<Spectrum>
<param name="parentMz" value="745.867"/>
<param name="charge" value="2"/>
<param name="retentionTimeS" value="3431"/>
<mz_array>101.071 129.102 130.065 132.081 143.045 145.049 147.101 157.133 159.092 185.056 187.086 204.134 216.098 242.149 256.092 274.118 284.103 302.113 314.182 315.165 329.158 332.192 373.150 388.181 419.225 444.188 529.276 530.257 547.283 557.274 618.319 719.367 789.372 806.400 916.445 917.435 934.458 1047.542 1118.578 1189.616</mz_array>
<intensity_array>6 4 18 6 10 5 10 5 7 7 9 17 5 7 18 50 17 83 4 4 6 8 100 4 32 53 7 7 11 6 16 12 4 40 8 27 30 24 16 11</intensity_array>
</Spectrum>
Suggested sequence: DWAAIQSTAQSQGK
Confidence: confident, 99%
Chemical formula: C63H99N19O23
Theoretical neutral mass: 1489.7161 Da
Matched intensity: 88%
Cleavages seen: 11 of 13
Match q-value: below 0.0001
Organism: Chlamydomonas reinhardtii
Measured neutral mass: 1489.719 Da
Labelled peaks:
m/z 373.150: b_3
m/z 302.113: b_2
m/z 444.188: b_4
m/z 274.118: a_2
m/z 806.400: y_8
m/z 419.225: y_4
m/z 934.458: y_9
m/z 917.435: y_9-NH3
m/z 1047.542: y_10
m/z 284.103: b_2-H2O
m/z 204.134: y_2
m/z 618.319: y_6
m/z 1118.578: y_11
m/z 719.367: y_7
m/z 1189.616: y_12
m/z 547.283: y_5
m/z 332.192: y_3
m/z 916.445: y_9-H2O
m/z 159.092: imm. W
m/z 530.257: y_5-NH3
m/z 242.149: internal IQ
m/z 529.276: y_5-H2O
m/z 101.071: imm. Q
m/z 557.274: b_5
m/z 329.158: internal WAA
m/z 216.098: internal QS
m/z 388.181: internal QSTA
m/z 314.182: y_3-H2O
m/z 789.372: y_8-NH3
m/z 315.165: y_3-NH3
m/z 129.102: y_1-H2O

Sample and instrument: The sample derives from Chlamydomonas reinhardtii. Digestion: trypsin. The spectra come from Q Exactive HF, and fragmentation was by HCD.